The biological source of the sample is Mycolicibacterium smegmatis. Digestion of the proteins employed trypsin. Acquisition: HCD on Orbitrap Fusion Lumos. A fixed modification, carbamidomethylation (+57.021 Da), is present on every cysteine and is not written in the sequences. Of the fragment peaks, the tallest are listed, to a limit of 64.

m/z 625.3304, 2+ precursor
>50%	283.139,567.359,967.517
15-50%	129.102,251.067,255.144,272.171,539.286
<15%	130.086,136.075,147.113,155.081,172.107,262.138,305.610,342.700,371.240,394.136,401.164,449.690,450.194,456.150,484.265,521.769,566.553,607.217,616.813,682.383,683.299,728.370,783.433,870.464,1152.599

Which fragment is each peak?
272.171 is y2+ +PR | 371.240 is y3+ +V | 567.359 is y5+ +PV | 682.383 is y6+ +D | 783.433 is y7+ +T | 870.464 is y8+ +S | 967.517 is y9+ +P | 484.265 is y9++ | 1152.599 is y11+ +GQ | 155.081 is b2+ +PG | 283.139 is b3+ +Q | 683.299 is b7+ | 539.286 is y10-H2O++ | 450.194 is b5-NH3+ | 255.144 is a3+ | 616.813 is precursor-NH3++ | 401.164 is internal PSTD

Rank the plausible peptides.
1. PGQPSTDPVVPR - 99%

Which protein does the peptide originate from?
CDP-diacylglycerol--glycerol-3-phosphate 3-phosphatidyltransferase (pgsA3, I7G953), residues 2 to 13.

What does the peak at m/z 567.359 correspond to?
m/z 567.359 corresponds to y5+, i.e. the last 5 residues (PVVPR), charge 1+.